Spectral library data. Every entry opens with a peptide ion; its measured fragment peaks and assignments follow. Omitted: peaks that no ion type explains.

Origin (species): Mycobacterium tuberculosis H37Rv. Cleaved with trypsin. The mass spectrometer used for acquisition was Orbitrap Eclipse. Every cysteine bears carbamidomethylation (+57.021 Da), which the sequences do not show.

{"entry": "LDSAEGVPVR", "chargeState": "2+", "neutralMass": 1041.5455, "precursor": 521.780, "peak_mz": [175.12, 201.12, 229.12, 298.14, 316.15, 354.21, 371.24, 527.33, 656.37, 727.41, 814.44, 929.47], "abundance": [647, 470, 430, 141, 245, 248, 843, 1000, 871, 351, 854, 613], "assignment": ["y1", "a2", "b2", "b3-H2O", "b3", "y3-NH3", "y3", "y5", "y6", "y7", "y8", "y9"]}
Confidence in the match: very strong